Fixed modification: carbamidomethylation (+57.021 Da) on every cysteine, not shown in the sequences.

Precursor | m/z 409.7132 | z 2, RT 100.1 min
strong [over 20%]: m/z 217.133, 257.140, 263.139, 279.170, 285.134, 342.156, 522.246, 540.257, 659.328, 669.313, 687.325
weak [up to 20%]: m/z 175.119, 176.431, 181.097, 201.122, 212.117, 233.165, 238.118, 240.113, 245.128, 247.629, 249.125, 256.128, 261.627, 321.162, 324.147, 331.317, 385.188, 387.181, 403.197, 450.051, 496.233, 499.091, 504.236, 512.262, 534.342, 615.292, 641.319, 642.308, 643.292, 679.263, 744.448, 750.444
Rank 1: HFGPTFI
P(correct): 90%
Theoretical neutral mass: 817.4123 Da
From protein: Ferredoxin oxidoreductase beta subunit (forB2, O67230)
Residues: 227-233
Taxon: Aquifex aeolicus
Neutral mass: 817.412 Da
Order not shown by the fragments: H1-F2, P4-T5
Peak assignments: 238.118 [GPT-H2O internal] | 249.125 [TF internal] | 256.128 [GPT internal] | 257.140 [a2] | 261.627 [b5-H2O(2+)] | 279.170 [y2] | 285.134 [b2] | 324.147 [b3-H2O] | 342.156 [b3] | 403.197 [FGPT internal] | 512.262 [a5] | 522.246 [b5-H2O] | 540.257 [b5] | 659.328 [a6] | 669.313 [b6-H2O] | 687.325 [b6]

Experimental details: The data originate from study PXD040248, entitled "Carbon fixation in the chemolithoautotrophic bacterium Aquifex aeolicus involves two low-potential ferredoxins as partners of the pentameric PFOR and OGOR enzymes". Source organism: Aquifex aeolicus. Experimental condition: strain: VF5; material: cells; medium: SME mineral medium with thiosulfate under H2/CO2; time: late exponential phase; extract: total protein extract (5% SDS), S-Trap digestion. Digested with trypsin. Instrument: Q Exactive (fragmentation by HCD).